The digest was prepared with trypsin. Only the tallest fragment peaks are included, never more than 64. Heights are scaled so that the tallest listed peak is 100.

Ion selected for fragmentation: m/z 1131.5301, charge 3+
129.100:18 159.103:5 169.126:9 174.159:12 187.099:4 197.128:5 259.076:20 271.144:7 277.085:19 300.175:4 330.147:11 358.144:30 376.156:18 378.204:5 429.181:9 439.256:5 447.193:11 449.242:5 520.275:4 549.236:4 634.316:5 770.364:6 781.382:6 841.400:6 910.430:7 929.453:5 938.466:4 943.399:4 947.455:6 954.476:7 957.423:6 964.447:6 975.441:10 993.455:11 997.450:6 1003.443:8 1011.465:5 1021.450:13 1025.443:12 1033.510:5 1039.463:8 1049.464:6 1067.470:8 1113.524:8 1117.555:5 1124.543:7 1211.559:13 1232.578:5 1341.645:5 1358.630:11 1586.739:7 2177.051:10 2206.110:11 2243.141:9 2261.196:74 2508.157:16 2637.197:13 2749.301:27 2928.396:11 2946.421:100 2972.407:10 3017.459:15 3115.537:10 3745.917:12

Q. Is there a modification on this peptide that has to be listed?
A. Yes. Modification entry: oxidation on M2.

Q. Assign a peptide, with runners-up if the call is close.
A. {"EM(+15.99)VAPVLESEDALYDKIDFSVDEFNAASGSK": "99%"}

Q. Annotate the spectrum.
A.
y27: 2946.42
b3-H2O: 358.14
b2-H2O: 259.08
b2: 277.09
b3: 376.16
y23: 2508.16
y28: 3017.46
y24: 2637.20
y12: 1211.56
y27-H2O: 2928.40
y13: 1358.63
b4: 447.19
y20: 2177.05
b4-H2O: 429.18
y11: 1124.54
y9: 910.43
y15: 1586.74
b9-H2O: 954.48
y8: 781.38
y4: 378.20
int(PVLE): 439.26
y7: 634.32
y5: 449.24
int(PV): 197.13
y6: 520.28

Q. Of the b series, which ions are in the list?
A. b2, b3 and b4.

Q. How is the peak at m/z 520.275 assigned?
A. The ion at m/z 520.275 is y6, corresponding to the last 6 residues (AASGSK), charge 1+.

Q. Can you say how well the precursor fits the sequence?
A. The deviation from the calculated m/z of 1131.5291 is +0.9 ppm.